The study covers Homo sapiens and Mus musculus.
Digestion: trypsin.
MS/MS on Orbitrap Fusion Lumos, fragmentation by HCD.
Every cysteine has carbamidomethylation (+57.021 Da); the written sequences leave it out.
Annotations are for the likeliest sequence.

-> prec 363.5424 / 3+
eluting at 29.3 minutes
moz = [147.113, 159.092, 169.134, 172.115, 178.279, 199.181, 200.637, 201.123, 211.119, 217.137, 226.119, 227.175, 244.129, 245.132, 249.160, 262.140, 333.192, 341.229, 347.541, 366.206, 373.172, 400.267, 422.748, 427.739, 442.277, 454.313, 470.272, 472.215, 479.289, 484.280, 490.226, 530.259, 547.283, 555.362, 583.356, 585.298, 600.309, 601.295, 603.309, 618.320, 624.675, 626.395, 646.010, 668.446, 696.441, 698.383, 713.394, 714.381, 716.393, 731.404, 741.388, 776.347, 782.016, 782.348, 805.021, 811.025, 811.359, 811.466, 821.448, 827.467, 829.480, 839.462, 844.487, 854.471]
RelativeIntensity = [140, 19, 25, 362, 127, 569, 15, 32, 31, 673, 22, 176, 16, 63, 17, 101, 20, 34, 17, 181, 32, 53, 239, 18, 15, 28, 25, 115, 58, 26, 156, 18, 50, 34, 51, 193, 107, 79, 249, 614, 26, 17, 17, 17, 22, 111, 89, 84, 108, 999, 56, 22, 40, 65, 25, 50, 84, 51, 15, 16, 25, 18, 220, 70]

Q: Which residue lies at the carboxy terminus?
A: The residue is lysine (K).

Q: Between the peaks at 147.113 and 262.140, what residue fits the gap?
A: A difference of 115.027 is observed; it matches aspartate (D), residue mass 115.027.

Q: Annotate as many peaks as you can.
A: y1 +K at 147.113 | y2 +D at 262.140 | y4 +RE at 547.283 | y5 +A at 618.320 | y6 +L at 731.404 | y6^2 at 366.206 | y7 +L at 844.487 | y7^2 at 422.748 | y8^2 +L at 479.289 | b2 +ML at 245.132 | y2-18 at 244.129 | y3-18 at 373.172 | y4-17 at 530.259 | y5-18 at 600.309 | y5-17 at 601.295 | y6-18 at 713.394 | y6-17 at 714.381 | a2 at 217.137 | internal LL-28 at 199.181 | internal LL at 227.175 | internal LAR at 341.229 | internal LLAR at 454.313 | internal LARE at 470.272 | internal ARED at 472.215

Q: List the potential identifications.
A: MLLLAREDK (0.99)

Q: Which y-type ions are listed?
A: y1, y2, y4, y5, y6, y7 and y8.